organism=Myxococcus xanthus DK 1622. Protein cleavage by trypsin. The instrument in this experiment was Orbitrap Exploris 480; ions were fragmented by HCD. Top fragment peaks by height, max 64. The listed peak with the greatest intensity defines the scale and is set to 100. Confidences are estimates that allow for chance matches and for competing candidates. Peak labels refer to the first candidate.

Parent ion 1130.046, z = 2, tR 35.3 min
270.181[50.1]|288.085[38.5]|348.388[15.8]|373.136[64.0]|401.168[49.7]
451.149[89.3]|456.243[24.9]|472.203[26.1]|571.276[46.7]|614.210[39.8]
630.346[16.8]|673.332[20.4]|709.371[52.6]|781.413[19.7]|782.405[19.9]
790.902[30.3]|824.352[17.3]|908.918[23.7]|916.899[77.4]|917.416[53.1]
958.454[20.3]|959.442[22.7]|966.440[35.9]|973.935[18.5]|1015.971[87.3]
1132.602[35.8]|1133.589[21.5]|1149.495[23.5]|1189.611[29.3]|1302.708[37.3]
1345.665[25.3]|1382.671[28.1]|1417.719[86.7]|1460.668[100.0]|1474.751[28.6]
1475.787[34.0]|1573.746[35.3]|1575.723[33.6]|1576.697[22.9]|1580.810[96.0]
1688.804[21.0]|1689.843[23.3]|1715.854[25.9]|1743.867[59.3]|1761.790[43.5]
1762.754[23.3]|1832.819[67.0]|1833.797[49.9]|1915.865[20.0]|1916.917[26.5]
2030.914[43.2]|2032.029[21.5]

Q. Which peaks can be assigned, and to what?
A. 1688.804 -> y15; 270.181 -> b3; 456.243 -> b5; 571.276 -> b6; 781.413 -> b8; 1132.602 -> b11; 1189.611 -> b12; 1302.708 -> b13; 1417.719 -> b14; 709.371 -> b14^2; 1580.810 -> b15; 790.902 -> b15^2; 1743.867 -> b16; 958.454 -> b18^2; 2030.914 -> b19; 1015.971 -> b19^2; 824.352 -> y7-H2O; 1460.668 -> y13-H2O; 1573.746 -> y14-H2O; 1715.854 -> a16; 288.085 -> int(GDD); 373.136 -> int(AGED); 401.168 -> int(GDDL); 451.149 -> int(YGDD)

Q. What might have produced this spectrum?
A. VVAGEDPITHLGLDYYGDDLP - 99%